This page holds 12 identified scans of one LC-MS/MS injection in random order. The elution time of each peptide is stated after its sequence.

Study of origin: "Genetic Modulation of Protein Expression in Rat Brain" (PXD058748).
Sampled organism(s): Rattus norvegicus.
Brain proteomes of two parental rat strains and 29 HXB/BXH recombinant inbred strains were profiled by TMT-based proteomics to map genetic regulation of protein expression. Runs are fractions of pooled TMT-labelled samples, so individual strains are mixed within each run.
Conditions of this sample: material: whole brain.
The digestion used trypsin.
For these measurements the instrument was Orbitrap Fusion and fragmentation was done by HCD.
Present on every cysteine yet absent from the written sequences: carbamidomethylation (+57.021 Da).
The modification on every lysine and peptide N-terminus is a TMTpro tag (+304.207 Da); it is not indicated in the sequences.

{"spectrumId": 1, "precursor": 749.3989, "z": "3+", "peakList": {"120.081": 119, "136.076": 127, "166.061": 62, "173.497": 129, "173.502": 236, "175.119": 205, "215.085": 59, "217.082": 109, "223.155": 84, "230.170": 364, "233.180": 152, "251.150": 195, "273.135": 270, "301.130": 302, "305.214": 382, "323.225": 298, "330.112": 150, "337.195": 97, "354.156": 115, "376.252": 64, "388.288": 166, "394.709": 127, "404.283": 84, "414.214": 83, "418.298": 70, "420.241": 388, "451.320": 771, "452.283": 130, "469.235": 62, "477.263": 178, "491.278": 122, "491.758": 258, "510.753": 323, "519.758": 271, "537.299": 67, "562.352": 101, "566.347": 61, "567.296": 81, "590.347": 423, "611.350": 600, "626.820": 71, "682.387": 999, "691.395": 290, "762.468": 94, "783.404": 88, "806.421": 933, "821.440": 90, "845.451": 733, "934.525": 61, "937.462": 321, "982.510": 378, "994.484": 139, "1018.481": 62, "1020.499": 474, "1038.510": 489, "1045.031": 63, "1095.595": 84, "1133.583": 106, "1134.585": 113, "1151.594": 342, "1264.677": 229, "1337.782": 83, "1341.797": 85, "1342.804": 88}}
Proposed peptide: DGLTDMTLLHYACK
Posterior probability: 0.99
Marked peaks: 451.320 y1, 611.350 y2, 682.387 y3, 845.451 y4, 982.510 y5, 491.758 y5 2+, 1095.595 y6, 420.241 b1, 477.263 b2, 590.347 b3, 691.395 b4, 806.421 b5, 937.462 b6, 1038.510 b7, 1151.594 b8, 1264.677 b9, 1020.499 b7-H2O, 1133.583 b8-H2O, 562.352 a3, 217.082 TD internal, 223.155 LH-CO internal, 251.150 LH internal, 273.135 HY-CO internal, 301.130 HY internal, 414.214 LHY internal, 136.076 Y immonium, 305.214 tag ion, 1134.585 b8-H2O isotope
RT (min): 84.0

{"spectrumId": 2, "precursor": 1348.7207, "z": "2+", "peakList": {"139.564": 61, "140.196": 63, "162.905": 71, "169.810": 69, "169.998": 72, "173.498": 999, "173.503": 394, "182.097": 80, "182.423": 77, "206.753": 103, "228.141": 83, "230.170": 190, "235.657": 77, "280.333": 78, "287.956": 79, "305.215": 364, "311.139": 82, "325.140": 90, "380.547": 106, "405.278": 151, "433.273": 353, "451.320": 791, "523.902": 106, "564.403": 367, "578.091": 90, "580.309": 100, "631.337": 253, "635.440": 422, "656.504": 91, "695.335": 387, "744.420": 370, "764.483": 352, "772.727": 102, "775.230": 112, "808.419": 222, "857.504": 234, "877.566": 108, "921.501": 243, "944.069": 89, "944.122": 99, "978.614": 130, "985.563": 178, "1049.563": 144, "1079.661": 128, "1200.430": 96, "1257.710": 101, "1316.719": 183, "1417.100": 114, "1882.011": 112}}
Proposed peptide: QM[Oxidation]DLLQEFYETTLEALK
Posterior probability: 0.99
Marked peaks: 451.320 y1, 564.403 y2, 635.440 y3, 764.483 y4, 877.566 y5, 978.614 y6, 1079.661 y7, 433.273 b1, 580.309 b2, 695.335 b3, 808.419 b4, 921.501 b5, 1049.563 b6, 631.337 b3-CH4SO, 744.420 b4-CH4SO, 857.504 b5-CH4SO, 985.563 b6-CH4SO, 405.278 a1, 1316.719 precursor-CH4SO 2+, 311.139 FY internal, 305.215 tag ion
RT (min): 102.9

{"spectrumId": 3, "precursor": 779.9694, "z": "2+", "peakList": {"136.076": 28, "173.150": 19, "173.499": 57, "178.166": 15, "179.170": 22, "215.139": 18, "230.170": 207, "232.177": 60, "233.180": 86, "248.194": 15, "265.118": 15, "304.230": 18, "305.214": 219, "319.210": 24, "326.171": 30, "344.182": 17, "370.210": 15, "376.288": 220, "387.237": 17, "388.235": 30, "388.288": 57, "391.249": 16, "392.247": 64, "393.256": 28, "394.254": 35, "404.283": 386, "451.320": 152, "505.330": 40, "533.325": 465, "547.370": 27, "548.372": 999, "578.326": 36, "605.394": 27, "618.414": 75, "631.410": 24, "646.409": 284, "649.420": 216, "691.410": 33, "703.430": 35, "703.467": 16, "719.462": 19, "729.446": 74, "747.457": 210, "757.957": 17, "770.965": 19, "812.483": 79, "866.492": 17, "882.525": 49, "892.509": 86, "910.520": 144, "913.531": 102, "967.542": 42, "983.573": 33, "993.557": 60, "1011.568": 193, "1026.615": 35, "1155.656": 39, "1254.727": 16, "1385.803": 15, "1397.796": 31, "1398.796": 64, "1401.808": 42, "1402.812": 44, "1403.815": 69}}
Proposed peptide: VEITYTPK
Posterior probability: 0.99
Marked peaks: 451.320 y1, 548.372 y2, 649.420 y3, 812.483 y4, 913.531 y5, 1026.615 y6, 1155.656 y7, 404.283 b1, 533.325 b2, 646.409 b3, 747.457 b4, 910.520 b5, 1011.568 b6, 631.410 y3-H2O, 729.446 b4-H2O, 892.509 b5-H2O, 993.557 b6-H2O, 376.288 a1, 505.330 a2, 618.414 a3, 719.462 a4, 882.525 a5, 983.573 a6, 770.965 precursor-H2O 2+, 215.139 IT internal, 265.118 TY internal, 326.171 EIT-H2O internal, 344.182 EIT internal, 136.076 Y immonium, 305.214 tag ion
RT (min): 52.3

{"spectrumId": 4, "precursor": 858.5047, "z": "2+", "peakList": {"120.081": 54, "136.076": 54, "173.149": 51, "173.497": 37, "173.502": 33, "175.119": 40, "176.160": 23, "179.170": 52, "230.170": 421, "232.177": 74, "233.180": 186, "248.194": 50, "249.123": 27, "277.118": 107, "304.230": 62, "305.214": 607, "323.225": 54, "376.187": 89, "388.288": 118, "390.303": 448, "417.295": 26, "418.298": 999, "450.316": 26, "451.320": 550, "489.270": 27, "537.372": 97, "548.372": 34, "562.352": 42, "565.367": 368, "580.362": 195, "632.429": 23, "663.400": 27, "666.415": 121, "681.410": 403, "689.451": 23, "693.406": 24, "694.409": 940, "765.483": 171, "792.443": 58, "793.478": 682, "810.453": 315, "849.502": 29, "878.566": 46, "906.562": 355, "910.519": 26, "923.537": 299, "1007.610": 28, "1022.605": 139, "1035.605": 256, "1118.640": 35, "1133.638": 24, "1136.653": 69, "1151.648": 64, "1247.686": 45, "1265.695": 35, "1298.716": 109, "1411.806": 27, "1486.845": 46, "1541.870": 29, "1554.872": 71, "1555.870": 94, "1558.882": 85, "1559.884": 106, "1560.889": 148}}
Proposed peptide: LFEVIETEK
Posterior probability: 0.99
Marked peaks: 451.320 y1, 580.362 y2, 681.410 y3, 810.453 y4, 923.537 y5, 1022.605 y6, 1151.648 y7, 1298.716 y8, 418.298 b1, 565.367 b2, 694.409 b3, 793.478 b4, 906.562 b5, 1035.605 b6, 1136.653 b7, 1265.695 b8, 562.352 y2-H2O, 663.400 y3-H2O, 792.443 y4-H2O, 1133.638 y7-H2O, 1118.640 b7-H2O, 1247.686 b8-H2O, 390.303 a1, 537.372 a2, 666.415 a3, 765.483 a4, 878.566 a5, 1007.610 a6, 849.502 precursor-H2O 2+, 249.123 FE-CO internal, 277.118 FE internal, 376.187 FEV internal, 489.270 FEVI internal, 120.081 F immonium, 305.214 tag ion
RT (min): 90.9

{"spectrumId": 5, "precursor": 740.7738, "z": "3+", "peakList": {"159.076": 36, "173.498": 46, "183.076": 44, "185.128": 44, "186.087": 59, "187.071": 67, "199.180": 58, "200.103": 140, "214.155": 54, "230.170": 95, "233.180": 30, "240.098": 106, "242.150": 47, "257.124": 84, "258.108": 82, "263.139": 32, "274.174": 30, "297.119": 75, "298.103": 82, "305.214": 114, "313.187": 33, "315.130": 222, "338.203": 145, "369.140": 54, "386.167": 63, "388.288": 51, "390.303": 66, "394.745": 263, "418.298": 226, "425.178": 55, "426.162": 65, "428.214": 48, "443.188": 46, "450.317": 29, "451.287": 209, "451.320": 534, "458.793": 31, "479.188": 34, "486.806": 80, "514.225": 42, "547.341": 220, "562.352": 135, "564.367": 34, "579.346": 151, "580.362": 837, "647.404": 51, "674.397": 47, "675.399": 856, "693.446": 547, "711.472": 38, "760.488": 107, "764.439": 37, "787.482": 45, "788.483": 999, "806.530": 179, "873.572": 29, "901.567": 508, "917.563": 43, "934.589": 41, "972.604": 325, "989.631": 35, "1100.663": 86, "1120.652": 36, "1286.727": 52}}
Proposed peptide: IEQIIAQGEQLIEK
Posterior probability: 0.99
Marked peaks: 451.320 y1, 580.362 y2, 693.446 y3, 806.530 y4, 934.589 y5, 1120.652 y7, 418.298 b1, 547.341 b2, 675.399 b3, 788.483 b4, 901.567 b5, 972.604 b6, 1100.663 b7, 1286.727 b9, 562.352 y2-H2O, 917.563 y5-NH3, 458.793 y5-H2O 2+, 390.303 a1, 647.404 a3, 760.488 a4, 873.572 a5, 159.076 GE-CO internal, 185.128 IA internal, 186.087 QG internal, 187.071 GE internal, 200.103 AQ internal, 214.155 QI-CO internal, 240.098 EQ-H2O internal, 242.150 QI internal, 257.124 AQG internal, 258.108 EQ internal, 297.119 QGE-H2O internal, 313.187 IAQ internal, 315.130 QGE internal, 386.167 AQGE internal, 428.214 GEQL internal, 443.188 QGEQ internal, 305.214 tag ion
RT (min): 98.6

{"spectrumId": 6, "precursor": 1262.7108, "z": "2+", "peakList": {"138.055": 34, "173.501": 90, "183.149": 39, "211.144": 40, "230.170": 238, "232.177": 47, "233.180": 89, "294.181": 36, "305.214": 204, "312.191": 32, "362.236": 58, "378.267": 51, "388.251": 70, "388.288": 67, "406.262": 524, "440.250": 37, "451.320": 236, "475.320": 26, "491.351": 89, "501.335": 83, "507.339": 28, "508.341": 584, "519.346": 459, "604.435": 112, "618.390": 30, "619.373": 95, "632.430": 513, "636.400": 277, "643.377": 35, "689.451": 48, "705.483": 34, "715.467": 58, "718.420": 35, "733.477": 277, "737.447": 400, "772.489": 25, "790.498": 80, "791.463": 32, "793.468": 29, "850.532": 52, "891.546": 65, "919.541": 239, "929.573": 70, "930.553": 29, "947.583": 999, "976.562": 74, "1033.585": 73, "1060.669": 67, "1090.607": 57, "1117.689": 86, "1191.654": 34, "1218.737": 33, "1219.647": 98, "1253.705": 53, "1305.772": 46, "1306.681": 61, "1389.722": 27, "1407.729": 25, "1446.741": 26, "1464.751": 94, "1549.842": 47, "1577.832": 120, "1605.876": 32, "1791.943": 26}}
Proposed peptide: TLLTGEGGGESTGLPLTQGK
Posterior probability: 0.99
Marked peaks: 451.320 y1, 508.341 y2, 636.400 y3, 737.447 y4, 850.532 y5, 947.583 y6, 1060.669 y7, 1117.689 y8, 1218.737 y9, 1305.772 y10, 1605.876 y14, 1791.943 y16, 406.262 b1, 519.346 b2, 632.430 b3, 733.477 b4, 790.498 b5, 919.541 b6, 976.562 b7, 1033.585 b8, 1090.607 b9, 1219.647 b10, 1306.681 b11, 1407.729 b12, 1464.751 b13, 1577.832 b14, 618.390 y3-H2O, 619.373 y3-NH3, 929.573 y6-H2O, 930.553 y6-NH3, 501.335 b2-H2O, 715.467 b4-H2O, 772.489 b5-H2O, 1389.722 b12-H2O, 1446.741 b13-H2O, 378.267 a1, 491.351 a2, 604.435 a3, 705.483 a4, 891.546 a6, 1191.654 a10, 1549.842 a14, 1253.705 precursor-H2O 2+, 183.149 LP-CO internal, 211.144 LP internal, 294.181 PLT-H2O internal, 312.191 PLT internal, 440.250 PLTQ internal, 305.214 tag ion
RT (min): 77.4

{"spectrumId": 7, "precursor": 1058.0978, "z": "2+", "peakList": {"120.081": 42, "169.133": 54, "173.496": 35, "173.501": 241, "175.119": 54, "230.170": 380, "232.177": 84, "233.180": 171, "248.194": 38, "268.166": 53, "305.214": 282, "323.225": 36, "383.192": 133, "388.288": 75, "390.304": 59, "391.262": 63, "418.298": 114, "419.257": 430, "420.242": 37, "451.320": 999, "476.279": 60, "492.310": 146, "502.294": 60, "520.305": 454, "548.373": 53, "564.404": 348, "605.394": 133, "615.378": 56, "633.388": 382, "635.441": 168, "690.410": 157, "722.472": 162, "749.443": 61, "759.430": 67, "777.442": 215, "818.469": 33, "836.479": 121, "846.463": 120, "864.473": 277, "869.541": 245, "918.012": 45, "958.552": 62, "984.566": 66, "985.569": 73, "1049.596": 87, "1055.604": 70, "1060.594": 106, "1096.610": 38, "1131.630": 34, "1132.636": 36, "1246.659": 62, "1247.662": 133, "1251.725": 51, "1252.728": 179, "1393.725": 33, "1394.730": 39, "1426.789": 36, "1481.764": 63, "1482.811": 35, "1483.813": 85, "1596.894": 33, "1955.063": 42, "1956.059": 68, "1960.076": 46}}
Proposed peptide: NTIGSSPVADFSAIK
Posterior probability: 0.99
Marked peaks: 451.320 y1, 564.404 y2, 635.441 y3, 722.472 y4, 869.541 y5, 984.566 y6, 1055.604 y7, 1251.725 y9, 1482.811 y12, 419.257 b1, 520.305 b2, 633.388 b3, 690.410 b4, 777.442 b5, 864.473 b6, 1060.594 b8, 1131.630 b9, 1246.659 b10, 1393.725 b11, 502.294 b2-H2O, 615.378 b3-H2O, 759.430 b5-H2O, 846.463 b6-H2O, 391.262 a1, 492.310 a2, 605.394 a3, 749.443 a5, 836.479 a6, 268.166 PVA internal, 383.192 PVAD internal, 120.081 F immonium, 305.214 tag ion, 985.569 y6 isotope, 1132.636 b9 isotope, 1394.730 b11 isotope
RT (min): 80.3

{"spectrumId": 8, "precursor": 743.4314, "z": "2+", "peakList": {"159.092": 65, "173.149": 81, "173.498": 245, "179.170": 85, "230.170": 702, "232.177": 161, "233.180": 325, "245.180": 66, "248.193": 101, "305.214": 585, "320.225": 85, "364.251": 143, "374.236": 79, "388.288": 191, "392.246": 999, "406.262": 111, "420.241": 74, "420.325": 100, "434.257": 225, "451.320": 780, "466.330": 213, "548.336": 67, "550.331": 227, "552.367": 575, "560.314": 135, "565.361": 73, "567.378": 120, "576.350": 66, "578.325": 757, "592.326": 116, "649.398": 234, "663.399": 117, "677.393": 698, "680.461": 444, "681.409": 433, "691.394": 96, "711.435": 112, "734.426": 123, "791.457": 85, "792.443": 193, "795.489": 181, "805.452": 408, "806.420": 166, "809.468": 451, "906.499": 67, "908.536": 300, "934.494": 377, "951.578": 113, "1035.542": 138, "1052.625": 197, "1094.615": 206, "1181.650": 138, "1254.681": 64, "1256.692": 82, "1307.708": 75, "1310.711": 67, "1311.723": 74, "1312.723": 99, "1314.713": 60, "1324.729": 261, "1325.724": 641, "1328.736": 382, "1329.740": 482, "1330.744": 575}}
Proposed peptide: SWVQETK
Posterior probability: 0.99
Marked peaks: 451.320 y1, 552.367 y2, 681.409 y3, 809.468 y4, 908.536 y5, 1094.615 y6, 392.246 b1, 578.325 b2, 677.393 b3, 805.452 b4, 934.494 b5, 1035.542 b6, 663.399 y3-H2O, 791.457 y4-H2O, 792.443 y4-NH3, 560.314 b2-H2O, 364.251 a1, 550.331 a2, 649.398 a3, 906.499 a5, 734.426 precursor-H2O 2+, 159.092 W immonium, 305.214 tag ion
RT (min): 38.9

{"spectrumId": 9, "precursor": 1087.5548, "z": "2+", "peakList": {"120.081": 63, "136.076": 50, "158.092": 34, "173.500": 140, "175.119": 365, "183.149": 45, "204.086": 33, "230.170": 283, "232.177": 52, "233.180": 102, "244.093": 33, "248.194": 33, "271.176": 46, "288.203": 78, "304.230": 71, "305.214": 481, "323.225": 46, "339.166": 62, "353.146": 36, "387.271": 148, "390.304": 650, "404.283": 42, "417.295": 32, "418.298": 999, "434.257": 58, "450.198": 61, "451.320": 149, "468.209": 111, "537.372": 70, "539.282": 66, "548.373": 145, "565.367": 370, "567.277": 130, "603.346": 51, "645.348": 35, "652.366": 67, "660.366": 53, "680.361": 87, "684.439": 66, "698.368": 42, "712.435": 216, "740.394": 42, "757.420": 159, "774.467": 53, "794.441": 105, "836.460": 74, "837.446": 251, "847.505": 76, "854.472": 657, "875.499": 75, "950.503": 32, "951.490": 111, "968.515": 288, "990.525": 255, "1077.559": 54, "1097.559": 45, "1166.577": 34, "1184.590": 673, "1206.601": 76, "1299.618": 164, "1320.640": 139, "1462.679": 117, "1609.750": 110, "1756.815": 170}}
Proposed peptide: IFFYDSENPPGSEVLR
Posterior probability: 0.99
Marked peaks: 175.119 y1, 288.203 y2, 387.271 y3, 603.346 y5, 660.366 y6, 757.420 y7, 854.472 y8, 968.515 y9, 1097.559 y10, 1184.590 y11, 1299.618 y12, 1462.679 y13, 1609.750 y14, 1756.815 y15, 418.298 b1, 565.367 b2, 712.435 b3, 875.499 b4, 990.525 b5, 1077.559 b6, 1206.601 b7, 1320.640 b8, 158.092 y1-NH3, 271.176 y2-NH3, 740.394 y7-NH3, 836.460 y8-H2O, 837.446 y8-NH3, 950.503 y9-H2O, 951.490 y9-NH3, 1166.577 y11-H2O, 390.304 a1, 537.372 a2, 684.439 a3, 847.505 a4, 244.093 EN internal, 339.166 PPGS internal, 468.209 PPGSE internal, 567.277 PPGSEV internal, 120.081 F immonium, 136.076 Y immonium, 305.214 tag ion
RT (min): 90.0

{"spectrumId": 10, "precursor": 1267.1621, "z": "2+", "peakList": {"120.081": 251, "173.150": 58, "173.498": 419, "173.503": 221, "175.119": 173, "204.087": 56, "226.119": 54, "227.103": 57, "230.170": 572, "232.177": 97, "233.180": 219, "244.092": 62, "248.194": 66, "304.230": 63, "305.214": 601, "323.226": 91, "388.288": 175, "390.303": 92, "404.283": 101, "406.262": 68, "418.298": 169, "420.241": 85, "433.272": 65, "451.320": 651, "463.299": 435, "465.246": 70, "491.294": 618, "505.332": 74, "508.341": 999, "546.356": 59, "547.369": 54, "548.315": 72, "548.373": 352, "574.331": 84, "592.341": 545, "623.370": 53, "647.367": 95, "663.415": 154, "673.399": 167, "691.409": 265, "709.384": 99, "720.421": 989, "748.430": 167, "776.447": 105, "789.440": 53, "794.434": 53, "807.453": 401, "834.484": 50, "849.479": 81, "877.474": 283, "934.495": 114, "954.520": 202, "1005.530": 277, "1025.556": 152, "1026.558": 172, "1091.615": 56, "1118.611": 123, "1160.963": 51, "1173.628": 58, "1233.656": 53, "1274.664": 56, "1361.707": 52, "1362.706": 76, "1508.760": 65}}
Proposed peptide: WTVGEGALNEFAFSPDGK
Posterior probability: 0.99
Marked peaks: 451.320 y1, 508.341 y2, 623.370 y3, 720.421 y4, 807.453 y5, 954.520 y6, 1025.556 y7, 491.294 b1, 592.341 b2, 691.409 b3, 748.430 b4, 877.474 b5, 934.495 b6, 1005.530 b7, 1118.611 b8, 1361.707 b10, 1508.760 b11, 789.440 y5-H2O, 574.331 b2-H2O, 673.399 b3-H2O, 463.299 a1, 663.415 a3, 849.479 a5, 244.092 NE internal, 120.081 F immonium, 305.214 tag ion, 1026.558 y7 isotope, 1362.706 b10 isotope
RT (min): 93.3

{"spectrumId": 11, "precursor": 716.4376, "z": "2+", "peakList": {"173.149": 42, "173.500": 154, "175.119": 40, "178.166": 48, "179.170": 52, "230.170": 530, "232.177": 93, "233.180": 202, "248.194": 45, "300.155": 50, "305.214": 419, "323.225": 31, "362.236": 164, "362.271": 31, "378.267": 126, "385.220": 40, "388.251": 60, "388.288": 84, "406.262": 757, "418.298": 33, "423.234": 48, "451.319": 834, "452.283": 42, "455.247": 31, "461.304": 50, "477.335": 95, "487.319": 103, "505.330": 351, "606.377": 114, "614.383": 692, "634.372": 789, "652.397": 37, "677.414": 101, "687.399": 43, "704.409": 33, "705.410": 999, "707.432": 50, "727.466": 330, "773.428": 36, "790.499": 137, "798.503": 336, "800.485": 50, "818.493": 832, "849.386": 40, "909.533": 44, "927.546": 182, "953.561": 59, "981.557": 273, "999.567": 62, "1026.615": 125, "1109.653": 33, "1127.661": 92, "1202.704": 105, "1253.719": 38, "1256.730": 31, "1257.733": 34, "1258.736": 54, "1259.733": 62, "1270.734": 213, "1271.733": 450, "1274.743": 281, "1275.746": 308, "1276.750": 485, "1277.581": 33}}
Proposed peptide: TVEALYK
Posterior probability: 0.99
Marked peaks: 451.319 y1, 614.383 y2, 727.466 y3, 798.503 y4, 927.546 y5, 1026.615 y6, 406.262 b1, 505.330 b2, 634.372 b3, 705.410 b4, 818.493 b5, 981.557 b6, 909.533 y5-H2O, 487.319 b2-H2O, 687.399 b4-H2O, 800.485 b5-H2O, 378.267 a1, 477.335 a2, 606.377 a3, 677.414 a4, 790.499 a5, 953.561 a6, 707.432 precursor-H2O 2+, 300.155 VEA internal, 305.214 tag ion
RT (min): 48.5

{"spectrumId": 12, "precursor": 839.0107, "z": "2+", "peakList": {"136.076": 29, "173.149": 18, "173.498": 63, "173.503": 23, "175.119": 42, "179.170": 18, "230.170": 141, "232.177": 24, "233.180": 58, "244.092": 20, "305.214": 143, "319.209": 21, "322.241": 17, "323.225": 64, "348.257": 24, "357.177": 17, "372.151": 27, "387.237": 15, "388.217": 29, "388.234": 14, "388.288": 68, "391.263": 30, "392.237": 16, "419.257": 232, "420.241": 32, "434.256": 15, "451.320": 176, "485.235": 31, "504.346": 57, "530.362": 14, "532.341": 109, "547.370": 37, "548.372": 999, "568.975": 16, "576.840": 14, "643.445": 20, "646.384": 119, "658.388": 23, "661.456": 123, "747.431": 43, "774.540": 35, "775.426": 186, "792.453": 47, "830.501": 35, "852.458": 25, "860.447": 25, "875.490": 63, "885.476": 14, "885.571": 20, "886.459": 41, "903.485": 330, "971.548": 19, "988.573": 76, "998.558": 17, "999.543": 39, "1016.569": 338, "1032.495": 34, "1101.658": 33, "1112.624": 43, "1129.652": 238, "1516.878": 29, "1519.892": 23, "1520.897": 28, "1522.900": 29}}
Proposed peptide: NLNEQLLPK
Posterior probability: 0.99
Marked peaks: 451.320 y1, 548.372 y2, 661.456 y3, 774.540 y4, 419.257 b1, 532.341 b2, 646.384 b3, 775.426 b4, 903.485 b5, 1016.569 b6, 1129.652 b7, 530.362 y2-H2O, 643.445 y3-H2O, 885.571 y5-NH3, 885.476 b5-H2O, 886.459 b5-NH3, 998.558 b6-H2O, 999.543 b6-NH3, 1112.624 b7-NH3, 391.263 a1, 504.346 a2, 747.431 a4, 875.490 a5, 988.573 a6, 1101.658 a7, 830.501 precursor-NH3 2+, 244.092 NE internal, 357.177 LNE internal, 372.151 NEQ internal, 485.235 LNEQ internal, 305.214 tag ion
RT (min): 60.7